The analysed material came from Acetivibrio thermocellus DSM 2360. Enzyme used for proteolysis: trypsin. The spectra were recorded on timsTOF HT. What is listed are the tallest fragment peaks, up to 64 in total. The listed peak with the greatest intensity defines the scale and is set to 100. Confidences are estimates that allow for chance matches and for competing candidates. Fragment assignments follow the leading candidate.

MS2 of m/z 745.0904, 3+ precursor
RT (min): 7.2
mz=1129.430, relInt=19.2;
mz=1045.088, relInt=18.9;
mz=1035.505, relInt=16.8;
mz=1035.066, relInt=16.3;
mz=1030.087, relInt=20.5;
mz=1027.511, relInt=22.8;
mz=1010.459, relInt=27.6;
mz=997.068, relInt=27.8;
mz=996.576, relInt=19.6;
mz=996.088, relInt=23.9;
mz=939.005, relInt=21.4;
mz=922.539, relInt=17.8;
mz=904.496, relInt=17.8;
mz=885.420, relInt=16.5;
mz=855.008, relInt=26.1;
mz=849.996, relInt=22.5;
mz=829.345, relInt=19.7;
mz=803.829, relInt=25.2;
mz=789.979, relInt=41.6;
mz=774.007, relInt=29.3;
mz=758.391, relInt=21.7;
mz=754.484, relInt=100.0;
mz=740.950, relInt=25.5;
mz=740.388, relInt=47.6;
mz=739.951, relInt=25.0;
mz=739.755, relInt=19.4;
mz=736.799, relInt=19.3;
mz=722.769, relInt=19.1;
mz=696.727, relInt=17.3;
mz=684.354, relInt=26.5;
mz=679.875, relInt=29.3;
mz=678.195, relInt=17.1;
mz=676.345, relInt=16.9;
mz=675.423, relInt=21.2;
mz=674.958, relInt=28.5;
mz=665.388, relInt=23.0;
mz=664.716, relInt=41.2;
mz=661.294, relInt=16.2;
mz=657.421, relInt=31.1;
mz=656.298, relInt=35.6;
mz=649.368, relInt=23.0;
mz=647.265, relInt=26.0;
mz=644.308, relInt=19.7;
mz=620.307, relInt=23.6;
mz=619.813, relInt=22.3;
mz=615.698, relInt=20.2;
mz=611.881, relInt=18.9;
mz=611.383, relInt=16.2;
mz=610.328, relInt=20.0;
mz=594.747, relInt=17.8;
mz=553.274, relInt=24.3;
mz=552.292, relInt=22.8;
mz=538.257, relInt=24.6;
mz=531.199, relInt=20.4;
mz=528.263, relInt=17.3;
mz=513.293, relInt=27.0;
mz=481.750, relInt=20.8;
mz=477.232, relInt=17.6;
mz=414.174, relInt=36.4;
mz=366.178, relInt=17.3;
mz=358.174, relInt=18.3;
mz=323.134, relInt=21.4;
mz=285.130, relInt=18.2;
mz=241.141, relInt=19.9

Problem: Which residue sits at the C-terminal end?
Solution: K, that is, lysine.

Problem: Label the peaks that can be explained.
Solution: y6 (657.42) | y7 (754.48) | y11^2 (611.38) | y12^2 (675.42) | y13^2 (739.95) | y16^2 (922.54) | y17^2 (996.09) | b5 (656.30) | b10^2 (619.81) | b11^2 (676.35) | b12^2 (740.39) | b18-H2O^2 (1035.07) | internal HEV (366.18) | internal EFH (414.17) | y11^2+i (611.88)

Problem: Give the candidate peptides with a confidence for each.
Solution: IEFHEVEKPELKPGQVLIK (0.99)

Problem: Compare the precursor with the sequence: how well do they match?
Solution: Computed m/z 745.0912, giving -1.1 ppm error.

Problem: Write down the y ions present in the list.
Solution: y6, y7, y11, y12, y13, y16 and y17.

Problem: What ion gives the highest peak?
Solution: The annotation at m/z 754.484 is y7, which stands for the last 7 residues (PGQVLIK), charge 1+.